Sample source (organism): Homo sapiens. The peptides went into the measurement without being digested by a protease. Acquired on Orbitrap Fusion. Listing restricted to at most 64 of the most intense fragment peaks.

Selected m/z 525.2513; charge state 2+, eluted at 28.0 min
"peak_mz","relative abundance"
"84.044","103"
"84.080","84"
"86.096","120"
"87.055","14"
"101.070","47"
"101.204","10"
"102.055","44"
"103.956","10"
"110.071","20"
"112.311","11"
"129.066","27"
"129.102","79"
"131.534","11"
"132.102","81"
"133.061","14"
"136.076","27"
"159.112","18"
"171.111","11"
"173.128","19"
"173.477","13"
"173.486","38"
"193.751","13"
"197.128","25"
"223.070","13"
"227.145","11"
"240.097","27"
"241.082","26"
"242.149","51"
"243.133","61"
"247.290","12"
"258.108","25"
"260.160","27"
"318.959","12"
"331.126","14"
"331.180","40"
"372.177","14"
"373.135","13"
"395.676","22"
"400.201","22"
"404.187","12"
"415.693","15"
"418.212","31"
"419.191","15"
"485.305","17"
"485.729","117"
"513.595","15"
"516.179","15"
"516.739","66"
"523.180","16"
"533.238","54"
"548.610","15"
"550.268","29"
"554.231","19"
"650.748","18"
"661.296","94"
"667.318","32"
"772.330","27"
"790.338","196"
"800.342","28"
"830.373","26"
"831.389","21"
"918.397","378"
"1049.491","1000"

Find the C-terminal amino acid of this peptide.
Leucine or isoleucine (L/I)

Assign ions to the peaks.
y1 = 132.102, y2 = 260.160, b3 = 331.180, b4 = 418.212, b5 = 533.238, b6 = 661.296, b7 = 790.338, b7²⁺ = 395.676, b8 = 918.397, y2-H2O = 242.149, y2-NH3 = 243.133, y3-NH3 = 372.177, b4-H2O = 400.201, b7-H2O = 772.330, parent-NH3²⁺ = 516.739, parent = 1049.491, internal SDQ = 331.126, internal DQE = 373.135, Imm-E-H2O = 84.044, Imm-K-NH3 = 84.080, Imm-L/I = 86.096, Imm-Q = 101.070, Imm-E = 102.055

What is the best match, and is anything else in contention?
1. KMASDQEQL, almost certain, 99%

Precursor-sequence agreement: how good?
Theoretical m/z = 525.2502, thus error = +2.0 ppm.

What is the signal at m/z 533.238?
mz=533.238; ion=b5; description=the first 5 residues (KMASD), charge 1+

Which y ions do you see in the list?
y1 and y2.

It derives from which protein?
Trinucleotide repeat-containing gene 18 protein (TNRC18, O15417), residues 1618 to 1626.